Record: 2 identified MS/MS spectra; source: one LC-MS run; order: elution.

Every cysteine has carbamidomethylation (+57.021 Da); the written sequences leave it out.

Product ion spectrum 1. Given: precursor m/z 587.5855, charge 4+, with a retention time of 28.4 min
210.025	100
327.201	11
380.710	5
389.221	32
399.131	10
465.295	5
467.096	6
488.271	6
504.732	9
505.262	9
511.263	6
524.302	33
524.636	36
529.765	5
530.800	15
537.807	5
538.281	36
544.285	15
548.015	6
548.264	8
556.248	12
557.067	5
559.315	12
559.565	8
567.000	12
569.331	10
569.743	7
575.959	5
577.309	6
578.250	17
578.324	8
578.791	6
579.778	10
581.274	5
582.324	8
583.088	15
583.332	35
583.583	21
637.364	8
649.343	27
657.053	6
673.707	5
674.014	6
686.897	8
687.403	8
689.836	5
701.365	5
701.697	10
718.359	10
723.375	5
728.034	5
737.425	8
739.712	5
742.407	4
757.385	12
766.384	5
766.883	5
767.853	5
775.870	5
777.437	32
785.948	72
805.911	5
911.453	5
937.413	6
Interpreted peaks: 637.36 (y11^2+), 686.90 (y12^2+ +V), 737.43 (y13^2+ +T), 785.95 (y14^2+ +P), 524.30 (y14^3+), 567.00 (y15^3+ +K), 649.34 (b5), 777.44 (b6 +K), 389.22 (b6^2+), 488.27 (b8^2+ +PT), 537.81 (b9^2+ +V), 578.32 (y10-NH3^2+), 380.71 (b6-NH3^2+), 583.09 (parent-H2O^4+), 583.33 (parent-NH3^4+), 327.20 (internal KPT), 524.64 (y14^3+ isotope), 583.58 (parent-NH3^4+ isotope), 687.40 (y12^2+ isotope)
Candidate: SRYNKKPTVTSREIQTAVRL
Probability correct: 0.90
Other possibilities: none
Cleavages seen: 5 of 19

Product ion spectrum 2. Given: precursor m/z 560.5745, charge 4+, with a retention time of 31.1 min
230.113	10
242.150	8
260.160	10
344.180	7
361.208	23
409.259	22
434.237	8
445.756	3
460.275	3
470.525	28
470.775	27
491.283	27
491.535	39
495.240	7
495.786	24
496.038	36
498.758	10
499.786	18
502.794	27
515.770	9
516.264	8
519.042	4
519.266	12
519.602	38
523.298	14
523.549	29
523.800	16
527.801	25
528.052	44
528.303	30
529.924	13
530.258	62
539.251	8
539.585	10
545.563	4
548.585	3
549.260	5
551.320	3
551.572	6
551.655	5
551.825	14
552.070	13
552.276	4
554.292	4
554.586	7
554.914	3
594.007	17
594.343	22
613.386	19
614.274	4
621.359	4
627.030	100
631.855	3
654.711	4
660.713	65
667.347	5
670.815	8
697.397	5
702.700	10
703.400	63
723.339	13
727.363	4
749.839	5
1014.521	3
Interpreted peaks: 260.16 (y2 +QL), 361.21 (y3 +T), 460.28 (y4 +V), 1014.52 (y10), 613.39 (b11^2+), 409.26 (b11^3+), 551.32 (b16^3+), 594.01 (b17^3+ +Q), 627.03 (b18^3+ +V), 660.71 (b19^3+ +T), 703.40 (b20^3+ +Q), 242.15 (y2-H2O), 344.18 (y3-NH3), 551.66 (b16^3+ isotope), 594.34 (b17^3+ isotope)
Candidate: HRLKAGRPIPVPGSGQQVTQL
Probability correct: 0.90
Other possibilities: none
Cleavages seen: 6 of 20

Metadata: The sample was obtained from Chlamydomonas reinhardtii. For digestion, chymotrypsin was used. Instrument: Orbitrap Fusion Lumos, CID.